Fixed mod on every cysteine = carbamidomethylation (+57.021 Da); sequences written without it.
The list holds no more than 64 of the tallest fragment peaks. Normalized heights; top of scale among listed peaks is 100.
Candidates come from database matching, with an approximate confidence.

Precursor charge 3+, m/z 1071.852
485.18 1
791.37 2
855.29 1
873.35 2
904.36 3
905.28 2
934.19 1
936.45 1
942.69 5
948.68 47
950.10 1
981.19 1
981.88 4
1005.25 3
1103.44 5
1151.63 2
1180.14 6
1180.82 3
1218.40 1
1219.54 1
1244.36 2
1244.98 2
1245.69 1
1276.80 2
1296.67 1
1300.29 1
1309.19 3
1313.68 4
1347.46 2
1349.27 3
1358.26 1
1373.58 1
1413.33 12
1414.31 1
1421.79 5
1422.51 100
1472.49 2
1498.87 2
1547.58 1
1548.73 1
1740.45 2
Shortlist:
* EAAVPEEEGGTPEKEISIEDAKLEGEEEAK (0.99)
Modified residues: none | Monoisotopic mass: 3212.5096 Da | Bonds covered: 10 of 29 | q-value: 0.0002 | Protein match: Ryanodine receptor 2 (Ryr2, E9Q401) | Residues: 1854-1883 | Protein's organism: Mus musculus | Residues whose order the peaks leave open: E1-A2, A3-V4, P5-E6, G10-D20, A21-K22, G25-K30
Peaks accounted for:
mz,ion
791.37,y7
904.36,y8
1103.44,y10
1151.63,y21++
1180.14,y22++
1244.98,y23++
1309.19,y24++
1422.51,y26++
948.68,y26+++
1005.25,y28+++
1276.80,b24++
1413.33,y26-H2O++
905.28,y8 iso1

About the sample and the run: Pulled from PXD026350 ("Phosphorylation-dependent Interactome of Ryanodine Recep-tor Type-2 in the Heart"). Species of origin: Mus musculus. Sample conditions: material: heart ventricle lysate. The proteins had been digested by trypsin. The spectra come from LTQ Orbitrap Discovery, and fragmentation was by CID. Fragment tolerance: 0.5 m/z.